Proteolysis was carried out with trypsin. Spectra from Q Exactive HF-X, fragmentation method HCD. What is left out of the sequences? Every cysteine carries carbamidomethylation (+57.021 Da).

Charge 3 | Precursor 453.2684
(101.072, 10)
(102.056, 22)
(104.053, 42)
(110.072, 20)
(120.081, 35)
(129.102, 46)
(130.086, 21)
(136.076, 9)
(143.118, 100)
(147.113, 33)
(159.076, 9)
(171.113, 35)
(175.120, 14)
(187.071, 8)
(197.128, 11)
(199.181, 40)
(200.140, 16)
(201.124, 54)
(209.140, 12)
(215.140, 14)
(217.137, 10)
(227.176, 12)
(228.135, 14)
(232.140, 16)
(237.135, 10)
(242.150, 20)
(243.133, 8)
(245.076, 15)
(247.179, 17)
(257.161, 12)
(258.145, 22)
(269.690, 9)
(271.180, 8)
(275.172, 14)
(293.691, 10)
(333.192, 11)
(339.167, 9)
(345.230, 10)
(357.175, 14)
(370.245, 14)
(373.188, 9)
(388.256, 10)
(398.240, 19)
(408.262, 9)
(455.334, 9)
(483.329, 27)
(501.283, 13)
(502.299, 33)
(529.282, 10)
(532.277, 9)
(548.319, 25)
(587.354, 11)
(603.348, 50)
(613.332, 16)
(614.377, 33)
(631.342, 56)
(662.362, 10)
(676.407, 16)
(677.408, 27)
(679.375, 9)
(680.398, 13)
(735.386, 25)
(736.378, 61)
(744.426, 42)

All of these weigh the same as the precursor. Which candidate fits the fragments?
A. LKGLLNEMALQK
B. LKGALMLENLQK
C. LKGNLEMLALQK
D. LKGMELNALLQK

Selected: B, LKGALMLENLQK.

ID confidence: confident
Marked peaks: 101.072 (immonium Q), 102.056 (immonium E), 104.053 (immonium M), 129.102 (y1-H2O), 130.086 (y1-NH3), 147.113 (y1), 242.150 (internal-GAL), 257.161 (y2-H2O), 258.145 (y2-NH3), 275.172 (y2), 339.167 (internal-LEN-H2O), 357.175 (internal-LEN), 370.245 (b4), 388.256 (y3), 455.334 (a5), 483.329 (b5), 502.299 (y4), 613.332 (y5-H2O), 631.342 (y5), 744.426 (y6)